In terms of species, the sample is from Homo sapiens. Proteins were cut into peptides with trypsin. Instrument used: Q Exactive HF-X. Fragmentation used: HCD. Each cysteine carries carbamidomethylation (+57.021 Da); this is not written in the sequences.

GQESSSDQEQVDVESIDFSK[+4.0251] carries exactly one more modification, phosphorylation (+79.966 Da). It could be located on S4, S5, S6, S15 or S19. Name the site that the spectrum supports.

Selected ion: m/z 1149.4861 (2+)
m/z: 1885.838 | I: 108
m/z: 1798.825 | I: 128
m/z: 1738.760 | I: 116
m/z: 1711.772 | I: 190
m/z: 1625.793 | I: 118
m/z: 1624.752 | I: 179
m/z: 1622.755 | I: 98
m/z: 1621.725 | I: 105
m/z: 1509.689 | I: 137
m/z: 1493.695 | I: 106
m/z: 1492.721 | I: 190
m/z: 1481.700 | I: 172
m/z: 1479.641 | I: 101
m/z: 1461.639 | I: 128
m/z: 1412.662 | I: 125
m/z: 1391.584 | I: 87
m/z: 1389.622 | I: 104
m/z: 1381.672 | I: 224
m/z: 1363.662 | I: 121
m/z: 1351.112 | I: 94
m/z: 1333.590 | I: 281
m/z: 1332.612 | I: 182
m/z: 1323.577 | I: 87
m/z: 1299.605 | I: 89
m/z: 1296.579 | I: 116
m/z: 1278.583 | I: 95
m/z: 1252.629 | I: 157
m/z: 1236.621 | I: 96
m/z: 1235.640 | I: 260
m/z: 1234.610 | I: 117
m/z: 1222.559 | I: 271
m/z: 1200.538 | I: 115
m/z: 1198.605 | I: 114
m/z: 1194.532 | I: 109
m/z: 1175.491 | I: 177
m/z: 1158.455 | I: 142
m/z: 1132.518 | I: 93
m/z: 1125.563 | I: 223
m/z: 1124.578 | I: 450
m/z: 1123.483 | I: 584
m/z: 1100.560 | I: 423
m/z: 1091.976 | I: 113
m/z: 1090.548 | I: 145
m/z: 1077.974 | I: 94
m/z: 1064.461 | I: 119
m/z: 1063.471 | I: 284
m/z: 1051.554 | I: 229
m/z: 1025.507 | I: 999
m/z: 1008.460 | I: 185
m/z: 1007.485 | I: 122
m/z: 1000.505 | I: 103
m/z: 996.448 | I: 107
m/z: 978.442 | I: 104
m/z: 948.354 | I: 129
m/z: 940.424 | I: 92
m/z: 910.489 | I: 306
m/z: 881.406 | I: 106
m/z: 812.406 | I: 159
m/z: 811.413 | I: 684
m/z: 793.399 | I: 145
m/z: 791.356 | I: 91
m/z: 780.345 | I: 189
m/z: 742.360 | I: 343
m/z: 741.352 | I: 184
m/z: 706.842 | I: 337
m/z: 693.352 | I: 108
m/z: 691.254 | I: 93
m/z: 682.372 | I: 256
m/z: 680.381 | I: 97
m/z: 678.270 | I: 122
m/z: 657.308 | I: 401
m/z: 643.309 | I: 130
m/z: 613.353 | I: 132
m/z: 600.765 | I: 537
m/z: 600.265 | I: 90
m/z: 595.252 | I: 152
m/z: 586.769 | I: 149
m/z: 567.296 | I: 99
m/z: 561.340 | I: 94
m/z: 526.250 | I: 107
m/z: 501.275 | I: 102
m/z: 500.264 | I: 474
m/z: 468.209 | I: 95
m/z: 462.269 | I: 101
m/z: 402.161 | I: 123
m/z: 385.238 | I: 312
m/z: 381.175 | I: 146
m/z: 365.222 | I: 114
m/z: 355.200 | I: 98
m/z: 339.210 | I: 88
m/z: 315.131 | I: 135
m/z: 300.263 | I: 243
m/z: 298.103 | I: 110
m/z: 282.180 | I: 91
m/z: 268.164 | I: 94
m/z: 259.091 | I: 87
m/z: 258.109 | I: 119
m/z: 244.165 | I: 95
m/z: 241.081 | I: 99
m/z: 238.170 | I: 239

Agreement with y2 at 238.170, y3 at 385.238 and y4 at 500.264 is found for S15 but not for S19. The ions y6 at 780.345, y9 at 1123.483 and y10 at 1222.559 fit S15 and not S6. A fit to y6 at 780.345, y9 at 1123.483 and y10 at 1222.559 is obtained with S15 and not with S5. GQESSSDQEQVDVES[+79.9663]IDFSK[+4.0251], modified at S15.

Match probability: 0.99
Labelled peaks: 238.170 y2, 385.238 y3, 500.264 y4, 613.353 y5, 780.345 y6, 1008.460 y8, 1123.483 y9, 1222.559 y10, 1479.641 y12, 315.131 b3, 402.161 b4, 691.254 b7, 948.354 b9, 1175.491 b11, 682.372 y6-H3PO4, 811.413 y7-H3PO4, 910.489 y8-H3PO4, 1025.507 y9-H3PO4, 1124.578 y10-H3PO4, 1252.629 y11-H3PO4, 1332.612 y11-H2O, 1333.590 y11-NH3, 1381.672 y12-H3PO4, 1461.639 y12-H2O, 1624.752 y14-H3PO4, 1711.772 y15-H3PO4, 1798.825 y16-H3PO4, 1885.838 y17-H3PO4, 298.103 b3-NH3, 1158.455 b11-NH3, 258.109 QE internal